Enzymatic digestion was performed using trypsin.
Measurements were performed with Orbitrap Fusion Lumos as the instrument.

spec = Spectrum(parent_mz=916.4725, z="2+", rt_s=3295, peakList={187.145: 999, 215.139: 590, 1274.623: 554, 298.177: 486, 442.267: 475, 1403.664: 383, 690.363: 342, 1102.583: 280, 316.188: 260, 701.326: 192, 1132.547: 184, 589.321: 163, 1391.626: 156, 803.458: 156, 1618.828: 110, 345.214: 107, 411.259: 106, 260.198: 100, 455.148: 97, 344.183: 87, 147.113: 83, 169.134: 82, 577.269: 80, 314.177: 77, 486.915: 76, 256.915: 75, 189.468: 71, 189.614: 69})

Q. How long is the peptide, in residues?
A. A total of 17 residues.

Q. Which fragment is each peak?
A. 147.113 is y1; 260.198 is y2; 589.321 is y5; 690.363 is y6; 803.458 is y7; 1102.583 is y10; 1274.623 is y12; 1403.664 is y13; 215.139 is b2; 316.188 is b3; 298.177 is b3-18; 411.259 is b4-18; 187.145 is a2; 344.183 is internal-TIE

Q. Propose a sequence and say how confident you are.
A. {"TITIEGDGNQLTAEELK": "confident"}

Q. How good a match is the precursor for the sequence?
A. The deviation from the calculated m/z of 916.4678 is +5.1 ppm.

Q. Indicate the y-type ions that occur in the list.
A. y1, y2, y5, y6, y7, y10, y12 and y13.

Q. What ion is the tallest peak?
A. It is a2 at m/z 187.145: the first 2 residues (TI), charge 1+, minus CO.

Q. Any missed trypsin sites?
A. There are none.